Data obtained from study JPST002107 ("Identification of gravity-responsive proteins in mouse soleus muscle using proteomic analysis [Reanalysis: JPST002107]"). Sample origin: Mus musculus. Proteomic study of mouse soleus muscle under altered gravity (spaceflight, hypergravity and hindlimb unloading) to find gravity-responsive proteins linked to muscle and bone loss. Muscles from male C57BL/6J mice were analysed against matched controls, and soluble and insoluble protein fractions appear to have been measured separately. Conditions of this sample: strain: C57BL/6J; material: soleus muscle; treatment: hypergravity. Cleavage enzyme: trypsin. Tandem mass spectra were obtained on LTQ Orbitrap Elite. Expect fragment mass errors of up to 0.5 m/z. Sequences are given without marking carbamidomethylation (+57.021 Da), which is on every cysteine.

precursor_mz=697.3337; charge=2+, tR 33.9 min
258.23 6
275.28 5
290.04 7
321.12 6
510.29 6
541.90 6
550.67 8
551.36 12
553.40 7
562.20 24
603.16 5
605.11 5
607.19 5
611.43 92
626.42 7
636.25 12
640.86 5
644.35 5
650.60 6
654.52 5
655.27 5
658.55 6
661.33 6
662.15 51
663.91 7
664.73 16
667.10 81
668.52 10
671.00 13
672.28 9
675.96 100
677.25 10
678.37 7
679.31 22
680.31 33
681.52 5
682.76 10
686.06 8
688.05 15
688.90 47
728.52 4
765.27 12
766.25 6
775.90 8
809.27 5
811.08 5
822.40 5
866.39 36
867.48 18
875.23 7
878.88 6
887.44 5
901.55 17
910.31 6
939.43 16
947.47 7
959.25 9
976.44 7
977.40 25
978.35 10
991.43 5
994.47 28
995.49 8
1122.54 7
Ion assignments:
y10²⁺ 611.43
y7 866.39
y5 680.31
y8 994.47
y8-NH3 977.40
y9²⁺ 562.20
y7 iso1 867.48
y4 551.36
y8-NH3 iso1 978.35
y8 iso1 995.49
y8-H2O 976.44
y9 1122.54
b4-H2O 510.29
y2-NH3 258.23
y2 275.28
y6 809.27
Top hit: [Carbamyl]-EVKQGEEFEQK, probability 0.85
Calculated monoisotopic mass: 1392.6521 Da; Error: +0.5 ppm; Matched intensity: 34%; Bonds covered: 8 of 10; Protein: Adenylate kinase isoenzyme 1 (Ak1, Q9R0Y5); Protein positions: 98-108; Taxon: Mus musculus; Neutral mass: 1392.653 Da